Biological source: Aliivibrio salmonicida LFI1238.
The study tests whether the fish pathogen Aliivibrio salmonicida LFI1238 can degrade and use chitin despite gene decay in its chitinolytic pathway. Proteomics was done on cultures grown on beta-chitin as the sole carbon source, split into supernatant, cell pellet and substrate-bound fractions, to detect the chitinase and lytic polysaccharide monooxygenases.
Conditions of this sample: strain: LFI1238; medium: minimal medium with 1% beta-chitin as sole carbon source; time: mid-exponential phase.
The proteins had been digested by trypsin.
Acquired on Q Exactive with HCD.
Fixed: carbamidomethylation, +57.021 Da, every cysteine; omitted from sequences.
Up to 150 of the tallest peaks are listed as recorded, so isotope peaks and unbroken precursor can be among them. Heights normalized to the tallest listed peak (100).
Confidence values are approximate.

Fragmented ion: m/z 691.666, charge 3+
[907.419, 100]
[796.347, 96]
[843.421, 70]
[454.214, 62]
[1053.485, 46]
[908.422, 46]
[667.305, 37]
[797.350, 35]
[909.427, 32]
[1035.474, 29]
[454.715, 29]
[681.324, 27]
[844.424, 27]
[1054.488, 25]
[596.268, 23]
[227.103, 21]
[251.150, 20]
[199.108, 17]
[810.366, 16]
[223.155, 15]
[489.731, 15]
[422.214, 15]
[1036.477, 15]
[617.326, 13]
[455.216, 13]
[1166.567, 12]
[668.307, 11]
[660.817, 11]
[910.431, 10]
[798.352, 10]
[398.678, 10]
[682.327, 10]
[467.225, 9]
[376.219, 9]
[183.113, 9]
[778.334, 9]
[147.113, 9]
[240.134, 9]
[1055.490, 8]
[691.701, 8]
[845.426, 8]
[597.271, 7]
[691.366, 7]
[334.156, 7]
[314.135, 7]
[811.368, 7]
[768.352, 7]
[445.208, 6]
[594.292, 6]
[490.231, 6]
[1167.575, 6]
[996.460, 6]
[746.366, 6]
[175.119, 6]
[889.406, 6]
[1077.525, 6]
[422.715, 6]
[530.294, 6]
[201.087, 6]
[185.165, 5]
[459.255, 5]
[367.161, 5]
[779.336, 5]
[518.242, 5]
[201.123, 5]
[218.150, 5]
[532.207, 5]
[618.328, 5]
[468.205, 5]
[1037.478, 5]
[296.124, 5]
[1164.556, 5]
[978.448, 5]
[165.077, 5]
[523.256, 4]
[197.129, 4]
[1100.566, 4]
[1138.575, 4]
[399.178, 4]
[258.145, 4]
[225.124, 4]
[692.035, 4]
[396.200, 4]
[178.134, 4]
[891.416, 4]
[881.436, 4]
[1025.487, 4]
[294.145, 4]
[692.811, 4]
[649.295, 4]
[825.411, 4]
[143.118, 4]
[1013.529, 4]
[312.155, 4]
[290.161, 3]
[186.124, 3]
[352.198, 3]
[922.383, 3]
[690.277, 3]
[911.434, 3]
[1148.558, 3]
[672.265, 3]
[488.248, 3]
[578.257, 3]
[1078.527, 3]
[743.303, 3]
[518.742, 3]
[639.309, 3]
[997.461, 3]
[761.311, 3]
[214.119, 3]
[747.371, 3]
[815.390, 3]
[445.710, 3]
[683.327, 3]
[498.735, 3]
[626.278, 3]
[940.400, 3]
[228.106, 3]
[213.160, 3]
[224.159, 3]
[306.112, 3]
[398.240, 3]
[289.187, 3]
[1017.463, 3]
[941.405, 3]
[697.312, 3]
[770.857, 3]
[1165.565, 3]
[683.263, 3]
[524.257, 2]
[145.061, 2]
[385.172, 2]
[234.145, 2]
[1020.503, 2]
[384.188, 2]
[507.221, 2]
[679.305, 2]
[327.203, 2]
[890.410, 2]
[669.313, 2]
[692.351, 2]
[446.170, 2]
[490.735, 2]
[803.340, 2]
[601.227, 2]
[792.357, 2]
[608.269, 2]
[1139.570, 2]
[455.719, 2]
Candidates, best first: {"HITDEAELSGLPESAM(ox)SAAK": "99%"}
Mods: oxidation on M16; Formula: C86H141N23O34S; Calculated mass: 2071.9732 Da; Neutral mass: 2071.976 Da
Annotation:
* 145.061 = int. SG
* 147.113 = y1
* 199.108 = int. PE-CO
* 201.087 = int. EA
* 201.123 = y2-NH3
* 218.150 = y2
* 223.155 = a2
* 224.159 = a2 iso1
* 227.103 = int. PE
* 228.106 = int. PE iso1
* 240.134 = int. LSG-H2O
* 251.150 = b2
* 258.145 = int. LSG
* 289.187 = y3
* 296.124 = int. PES-H2O
* 306.112 = int. SAM(ox)
* 314.135 = int. PES
* 334.156 = b6++
* 352.198 = b3
* 376.219 = y4
* 385.172 = int. PESA
* 398.678 = b7++
* 399.178 = b7++ iso1
* 422.214 = y9-CH4SO++
* 422.715 = y9-CH4SO++ iso1
* 445.208 = y9-H2O++
* 445.710 = y9-H2O++ iso1
* 454.214 = y9++
* 454.715 = y9++ iso1
* 455.216 = y9++ iso2
* 455.719 = y9++ iso3
* 459.255 = y5-CH4SO
* 467.225 = b4
* 489.731 = b9-H2O++
* 490.231 = b9-H2O++ iso1
* 490.735 = b9-H2O++ iso2
* 498.735 = b9++
* 518.242 = b10-H2O++
* 518.742 = b10-H2O++ iso1
* 523.256 = y5
* 524.257 = y5 iso1
* 530.294 = y6-CH4SO
* 532.207 = int. PESAM(ox)
* 578.257 = b5-H2O
* 594.292 = y6
* 596.268 = b5
* 597.271 = b5 iso1
* 617.326 = y7-CH4SO
* 618.328 = y7-CH4SO iso1
* 639.309 = a6
* 649.295 = b6-H2O
* 667.305 = b6
* 668.307 = b6 iso1
* 669.313 = b6 iso2
* 681.324 = y7
* 682.327 = y7 iso1
* 683.327 = y7 iso2
* 746.366 = y8-CH4SO
* 747.371 = y8-CH4SO iso1
* 768.352 = a7
* 778.334 = b7-H2O
* 779.336 = b7-H2O iso1
* 792.357 = y8-H2O
* 796.347 = b7
* 797.350 = b7 iso1
* 798.352 = b7 iso2
* 810.366 = y8
* 811.368 = y8 iso1
* 843.421 = y9-CH4SO
* 844.424 = y9-CH4SO iso1
* 845.426 = y9-CH4SO iso2
* 889.406 = y9-H2O
* 890.410 = y9-H2O iso1
* 891.416 = b8-H2O
* 907.419 = y9
* 908.422 = y9 iso1
* 909.427 = y9 iso2
* 910.431 = y9 iso3
* 978.448 = b9-H2O
* 996.460 = b9
* 997.461 = b9 iso1
* 1013.529 = y11-CH4SO
* 1020.503 = y10
* 1025.487 = a10
* 1035.474 = b10-H2O
* 1036.477 = b10-H2O iso1
* 1037.478 = b10-H2O iso2
* 1053.485 = b10
* 1054.488 = b10 iso1
* 1055.490 = b10 iso2
* 1077.525 = y11
* 1078.527 = y11 iso1
* 1138.575 = a11
* 1139.570 = a11 iso1
* 1148.558 = b11-H2O
* 1164.556 = y12
* 1165.565 = y12 iso1
* 1166.567 = b11
* 1167.575 = b11 iso1